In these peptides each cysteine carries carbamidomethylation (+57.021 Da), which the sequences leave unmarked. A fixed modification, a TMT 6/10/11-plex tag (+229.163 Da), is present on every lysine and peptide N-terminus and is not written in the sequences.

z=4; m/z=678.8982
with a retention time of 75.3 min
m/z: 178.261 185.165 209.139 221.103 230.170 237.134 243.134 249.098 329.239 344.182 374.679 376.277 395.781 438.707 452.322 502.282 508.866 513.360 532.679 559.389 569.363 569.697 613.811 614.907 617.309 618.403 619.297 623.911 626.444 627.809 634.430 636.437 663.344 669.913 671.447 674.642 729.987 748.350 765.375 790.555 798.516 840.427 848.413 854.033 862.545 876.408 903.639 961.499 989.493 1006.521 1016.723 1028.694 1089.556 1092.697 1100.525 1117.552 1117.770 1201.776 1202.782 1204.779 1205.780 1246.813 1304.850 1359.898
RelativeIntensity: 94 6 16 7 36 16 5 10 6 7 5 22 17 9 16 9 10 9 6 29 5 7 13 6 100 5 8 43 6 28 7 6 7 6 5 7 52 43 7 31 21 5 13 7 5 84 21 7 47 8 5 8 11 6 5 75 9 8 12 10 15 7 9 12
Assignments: y1 +K at 376.277, y3 +GK at 790.555, y3^2+ at 395.781, y4 +I at 903.639, y4^2+ at 452.322, y5 +L at 1016.723, y5^2+ at 508.866, y6 +T at 1117.770, y6^2+ at 559.389, y7 +E at 1246.813, y7^2+ at 623.911, y8 +I at 1359.898, y9^2+ +V at 729.987, y10^2+ +H at 798.516, y10^3+ at 532.679, y11^2+ +Q at 862.545, b3 +GTN at 502.282, b4 +D at 617.309, b5 +M at 748.350, b6 +Q at 876.408, b7 +L at 989.493, b8 +Q at 1117.552, b9^2+ +H at 627.809, y7-H2O^2+ at 614.907, y8-H2O^2+ at 671.447, y11-NH3^2+ at 854.033, b8-NH3 at 1100.525, b9-NH3^2+ at 619.297, a6 at 848.413, a7 at 961.499, a8 at 1089.556, prec-NH3^4+ at 674.642, HV-CO internal at 209.139, HV internal at 237.134, IE internal at 243.134, IET internal at 344.182, tag ion at 230.170
Putative IDs:
* GTNDMQLQHVIETLIGKK | 99%
PTMs: only the fixed ones
Formula: C111[13C]12H209N28[15N]3O34S
Protein: T-complex protein 1 subunit epsilon (Cct5, G3H7K5)
Taxon: Cricetulus griseus

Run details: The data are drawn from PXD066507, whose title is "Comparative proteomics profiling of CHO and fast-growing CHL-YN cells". The specimen is from Cricetulus griseus. Sample details: tmt channels: CHO-K1-IgG cells, CHL-YN-IgG cells, lung tissue (triplicates); fraction: 23. Digested with trypsin. Precursors were fragmented using HCD; instrument: Orbitrap Fusion Lumos.